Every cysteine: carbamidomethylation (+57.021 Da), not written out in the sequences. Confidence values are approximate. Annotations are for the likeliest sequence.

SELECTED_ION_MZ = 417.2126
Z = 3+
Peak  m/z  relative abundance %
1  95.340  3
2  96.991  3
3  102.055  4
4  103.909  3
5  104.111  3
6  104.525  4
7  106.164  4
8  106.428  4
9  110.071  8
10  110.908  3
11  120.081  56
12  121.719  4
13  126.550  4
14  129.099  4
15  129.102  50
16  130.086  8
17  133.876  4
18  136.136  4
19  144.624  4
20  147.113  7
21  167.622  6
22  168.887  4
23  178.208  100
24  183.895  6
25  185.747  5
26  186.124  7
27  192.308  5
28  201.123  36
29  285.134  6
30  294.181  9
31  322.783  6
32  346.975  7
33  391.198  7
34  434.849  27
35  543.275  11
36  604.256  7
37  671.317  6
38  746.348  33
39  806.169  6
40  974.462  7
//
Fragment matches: nothing assigned
Best hit: not identified

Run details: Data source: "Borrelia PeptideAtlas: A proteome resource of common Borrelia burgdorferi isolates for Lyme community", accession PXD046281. This sample is of Borreliella burgdorferi origin. Conditions of this sample: run type: fraction series; strain: B31-5A4; extract: total proteome, high pH reversed-phase fractionation; fraction: fraction 11.